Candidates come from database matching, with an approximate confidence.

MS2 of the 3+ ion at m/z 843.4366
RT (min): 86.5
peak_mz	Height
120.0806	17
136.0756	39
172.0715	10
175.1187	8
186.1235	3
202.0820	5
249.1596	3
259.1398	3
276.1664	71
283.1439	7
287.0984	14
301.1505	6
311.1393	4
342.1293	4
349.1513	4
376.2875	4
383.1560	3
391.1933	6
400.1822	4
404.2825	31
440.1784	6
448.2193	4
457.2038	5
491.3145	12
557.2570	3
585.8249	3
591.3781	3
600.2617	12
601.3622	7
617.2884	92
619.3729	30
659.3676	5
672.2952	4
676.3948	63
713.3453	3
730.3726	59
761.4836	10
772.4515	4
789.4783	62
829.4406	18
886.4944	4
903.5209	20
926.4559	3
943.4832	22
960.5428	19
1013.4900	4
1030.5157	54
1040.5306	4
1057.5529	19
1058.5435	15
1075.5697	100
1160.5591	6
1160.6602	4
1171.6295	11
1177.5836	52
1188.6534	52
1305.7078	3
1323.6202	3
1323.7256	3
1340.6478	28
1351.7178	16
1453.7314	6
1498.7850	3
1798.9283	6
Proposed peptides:
- (+304.21)-VSQGLNGDLYFSNVLPEDTR, firm
Modifications: a TMTpro tag on the N-terminus
Theoretical neutral mass: 2527.2879 Da
Cleavages seen: 18 of 19
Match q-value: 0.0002
Precursor neutral mass: 2527.288 Da
Order not shown by the fragments: P16-E17
Peaks accounted for:
ion	m/z
b8	1075.5697
y5	617.2884
y2	276.1664
b4	676.3948
b5	789.4783
y6	730.3726
y9	1030.5157
y10	1177.5836
b9	1188.6534
immonium Y	136.0756
b1	404.2825
b3	619.3729
y11	1340.6478
y8	943.4832
b6	903.5209
b8-H2O	1057.5529
b7	960.5428
y7	829.4406
immonium F	120.0806
b10	1351.7178
b8-NH3	1058.5435
internal NGD	287.0984
b2	491.3145
y5-NH3	600.2617
b9-NH3	1171.6295
internal NG	172.0715
a5	761.4836
y1	175.1187
internal YF-CO	283.1439
b3-H2O	601.3622
y10-NH3	1160.5591
y3	391.1933
internal SNV	301.1505
y12	1453.7314
b14	1798.9283
internal SN	202.0820
b4-NH3	659.3676
internal YF	311.1393
internal LNGD	400.1822
b6-NH3	886.4944
a9	1160.6602
internal FSNV	448.2193
y9-NH3	1013.4900
b5-NH3	772.4515
internal FSN	349.1513
a1	376.2875
internal PED	342.1293
y11-NH3	1323.6202
y8-NH3	926.4559
a10	1323.7256
y6-NH3	713.3453
b11	1498.7850
a3	591.3781
y2-NH3	259.1398

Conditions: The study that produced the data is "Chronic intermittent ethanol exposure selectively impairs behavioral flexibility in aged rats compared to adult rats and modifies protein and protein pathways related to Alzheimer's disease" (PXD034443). Biological source: Rattus norvegicus. Conditions of this sample: material: hippocampus; time: aged (70 weeks old at start); tmt mix: ethanol gavage and water gavage rats; fraction: 23. The digesting enzyme was trypsin. The peptides were measured on Q Exactive HF.